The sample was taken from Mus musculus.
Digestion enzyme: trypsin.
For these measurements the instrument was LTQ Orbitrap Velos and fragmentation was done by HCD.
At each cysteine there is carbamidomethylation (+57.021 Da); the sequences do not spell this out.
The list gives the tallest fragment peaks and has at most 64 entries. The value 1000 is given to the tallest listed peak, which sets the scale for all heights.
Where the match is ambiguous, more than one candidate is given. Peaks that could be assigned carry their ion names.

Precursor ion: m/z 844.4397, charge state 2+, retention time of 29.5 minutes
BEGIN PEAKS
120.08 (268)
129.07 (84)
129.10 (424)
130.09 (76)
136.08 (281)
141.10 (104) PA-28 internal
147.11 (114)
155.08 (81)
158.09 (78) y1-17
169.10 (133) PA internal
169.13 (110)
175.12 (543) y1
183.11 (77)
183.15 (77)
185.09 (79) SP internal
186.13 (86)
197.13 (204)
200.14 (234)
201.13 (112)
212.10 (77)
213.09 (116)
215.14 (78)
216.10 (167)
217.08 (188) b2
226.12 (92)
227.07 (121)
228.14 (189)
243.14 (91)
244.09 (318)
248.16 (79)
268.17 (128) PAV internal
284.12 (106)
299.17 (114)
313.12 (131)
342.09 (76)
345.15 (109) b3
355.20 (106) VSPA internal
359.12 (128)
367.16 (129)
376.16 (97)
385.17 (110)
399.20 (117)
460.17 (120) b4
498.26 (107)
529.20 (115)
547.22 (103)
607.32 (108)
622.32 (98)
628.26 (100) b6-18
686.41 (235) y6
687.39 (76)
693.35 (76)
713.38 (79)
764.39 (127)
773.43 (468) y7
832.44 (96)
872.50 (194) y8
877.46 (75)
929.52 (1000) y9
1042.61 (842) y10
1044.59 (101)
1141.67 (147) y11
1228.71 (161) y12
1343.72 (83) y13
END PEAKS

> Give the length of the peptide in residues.
16 residues in total.

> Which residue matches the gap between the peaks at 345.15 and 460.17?
A difference of 115.02 is observed; it matches aspartate (D), residue mass 115.03.

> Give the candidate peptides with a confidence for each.
TDQDSVIGVSPAVMIR (99%)